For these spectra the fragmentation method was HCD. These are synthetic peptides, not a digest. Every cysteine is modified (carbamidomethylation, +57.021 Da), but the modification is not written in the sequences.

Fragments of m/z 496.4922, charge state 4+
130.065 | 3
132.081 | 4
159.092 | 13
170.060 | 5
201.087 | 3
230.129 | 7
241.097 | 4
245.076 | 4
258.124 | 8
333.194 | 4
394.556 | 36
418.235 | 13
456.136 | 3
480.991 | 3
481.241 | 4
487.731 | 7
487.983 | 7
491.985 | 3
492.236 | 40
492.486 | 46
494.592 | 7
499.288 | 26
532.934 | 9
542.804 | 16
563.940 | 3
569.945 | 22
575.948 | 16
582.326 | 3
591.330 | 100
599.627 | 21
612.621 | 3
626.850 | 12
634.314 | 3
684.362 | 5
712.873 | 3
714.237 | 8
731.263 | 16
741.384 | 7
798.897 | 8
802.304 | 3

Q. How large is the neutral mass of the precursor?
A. Mass (neutral) 1981.940 Da, computed as (m/z − 1.00728) × 4.

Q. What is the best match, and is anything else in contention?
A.
1. WAEDGGDAPSPSKRPWAR 0.99

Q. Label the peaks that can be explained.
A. [(591.33, "y10^2"), (492.49, "p-NH3^4+i"), (492.24, "p-NH3^4"), (394.56, "y10^3"), (499.29, "y8^2"), (599.63, "y17^3"), (575.95, "y16^3"), (731.26, "b7"), (542.80, "y9^2"), (159.09, "imm. W"), (418.24, "y11^3"), (626.85, "y11^2"), (532.93, "y15^3"), (258.12, "b2"), (798.90, "y15^2"), (741.38, "y14^2"), (230.13, "a2"), (494.59, "y14^3"), (684.36, "y12^2"), (245.08, "int(ED)"), (333.19, "y8^3"), (802.30, "b8"), (582.33, "y10-H2O^2"), (491.99, "p-H2O^4"), (712.87, "y13^2"), (201.09, "int(AE)")]

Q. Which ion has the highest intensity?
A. Ion: y10^2. m/z: 591.330. Corresponds to the last 10 residues (PSPSKRPWAR), charge 2+.

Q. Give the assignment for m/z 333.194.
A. The ion observed at m/z 333.194 is y8^3. It represents the last 8 residues (PSKRPWAR), charge 3+.